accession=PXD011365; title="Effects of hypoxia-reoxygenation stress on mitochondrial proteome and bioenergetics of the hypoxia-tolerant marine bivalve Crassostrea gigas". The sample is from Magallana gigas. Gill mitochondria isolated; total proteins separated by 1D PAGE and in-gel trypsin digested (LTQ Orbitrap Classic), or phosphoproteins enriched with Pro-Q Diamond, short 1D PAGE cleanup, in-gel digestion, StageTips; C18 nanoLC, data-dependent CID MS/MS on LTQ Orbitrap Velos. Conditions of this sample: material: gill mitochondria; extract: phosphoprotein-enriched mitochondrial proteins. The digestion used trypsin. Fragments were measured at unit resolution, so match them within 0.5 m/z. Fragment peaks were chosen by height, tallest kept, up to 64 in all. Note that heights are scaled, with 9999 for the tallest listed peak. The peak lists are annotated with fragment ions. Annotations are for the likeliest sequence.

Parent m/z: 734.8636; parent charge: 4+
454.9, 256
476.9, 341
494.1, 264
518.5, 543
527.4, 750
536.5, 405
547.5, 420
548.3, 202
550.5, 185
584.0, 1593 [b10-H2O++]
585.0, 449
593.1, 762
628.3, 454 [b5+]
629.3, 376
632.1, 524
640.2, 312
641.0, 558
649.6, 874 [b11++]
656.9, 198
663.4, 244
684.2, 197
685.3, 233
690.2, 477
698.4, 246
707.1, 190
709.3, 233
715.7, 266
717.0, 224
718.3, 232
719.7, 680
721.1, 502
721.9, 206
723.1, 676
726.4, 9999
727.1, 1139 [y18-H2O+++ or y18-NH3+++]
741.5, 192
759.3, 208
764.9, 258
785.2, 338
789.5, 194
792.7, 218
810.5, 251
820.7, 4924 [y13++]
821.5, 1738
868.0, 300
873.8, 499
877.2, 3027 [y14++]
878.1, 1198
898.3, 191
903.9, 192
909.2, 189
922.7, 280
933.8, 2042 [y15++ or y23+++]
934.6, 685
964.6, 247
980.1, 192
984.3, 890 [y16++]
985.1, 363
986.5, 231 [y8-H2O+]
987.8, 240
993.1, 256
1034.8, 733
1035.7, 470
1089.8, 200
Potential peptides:
#1 HYPDDIQTTLLPLYFDQSEKEEVR, probability 90%
Modifications: none; Elemental formula: C132H198N32O44; Calculated mass: 2935.4240 Da; Backbone bonds with an ion: 4 of 23; Stretches of unproven order: H1-D5, I6-T8, T9-L10, P12-R24